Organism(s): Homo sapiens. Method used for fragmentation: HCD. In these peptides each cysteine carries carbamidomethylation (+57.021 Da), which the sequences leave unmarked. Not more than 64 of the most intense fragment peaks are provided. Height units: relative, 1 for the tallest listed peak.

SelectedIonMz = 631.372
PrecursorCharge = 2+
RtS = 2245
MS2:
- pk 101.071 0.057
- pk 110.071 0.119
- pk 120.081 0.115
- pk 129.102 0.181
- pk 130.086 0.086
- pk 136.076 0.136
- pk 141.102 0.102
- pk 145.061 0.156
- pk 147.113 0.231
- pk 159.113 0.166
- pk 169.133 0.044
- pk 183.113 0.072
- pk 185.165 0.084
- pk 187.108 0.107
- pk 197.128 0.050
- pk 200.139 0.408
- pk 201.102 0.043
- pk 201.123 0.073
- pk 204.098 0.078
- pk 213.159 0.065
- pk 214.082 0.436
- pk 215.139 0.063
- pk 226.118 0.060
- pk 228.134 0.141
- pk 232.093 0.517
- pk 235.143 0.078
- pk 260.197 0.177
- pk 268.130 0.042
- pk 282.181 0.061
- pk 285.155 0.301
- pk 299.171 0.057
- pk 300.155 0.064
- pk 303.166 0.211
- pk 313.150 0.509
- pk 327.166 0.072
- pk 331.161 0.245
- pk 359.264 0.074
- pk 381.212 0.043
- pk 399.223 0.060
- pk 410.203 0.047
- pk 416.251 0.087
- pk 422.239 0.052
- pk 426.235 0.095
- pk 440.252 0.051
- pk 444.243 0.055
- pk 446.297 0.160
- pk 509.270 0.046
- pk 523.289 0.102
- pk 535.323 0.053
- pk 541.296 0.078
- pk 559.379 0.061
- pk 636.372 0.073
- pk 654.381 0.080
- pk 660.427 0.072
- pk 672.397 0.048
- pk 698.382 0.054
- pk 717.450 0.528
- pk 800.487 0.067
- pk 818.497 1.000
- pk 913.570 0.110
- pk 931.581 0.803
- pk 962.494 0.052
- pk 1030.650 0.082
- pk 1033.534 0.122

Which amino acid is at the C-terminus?
K = lysine.

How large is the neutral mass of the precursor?
It comes to 1260.729 Da, via (m/z − 1.00728) × 2.

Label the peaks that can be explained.
147.113 = y1, 260.197 = y2, 359.264 = y3, 446.297 = y4, 559.379 = y5, 660.427 = y6, 717.450 = y7, 818.497 = y8, 931.581 = y9, 1030.650 = y10, 145.061 = b2, 232.093 = b3, 331.161 = b4, 444.243 = b5, 129.102 = y1-H2O, 130.086 = y1-NH3, 800.487 = y8-H2O, 913.570 = y9-H2O, 214.082 = b3-H2O, 313.150 = b4-H2O, 426.235 = b5-H2O, 204.098 = a3, 303.166 = a4, 416.251 = a5, 159.113 = int. SV-CO, 183.113 = int. LS-H2O, 185.165 = int. VL-CO, 187.108 = int. SV, 197.128 = int. LT-H2O, 201.123 = int. LS, 213.159 = int. VL, 215.139 = int. LT

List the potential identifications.
SGSVLTGTLSVLK
Chance of being right: 99%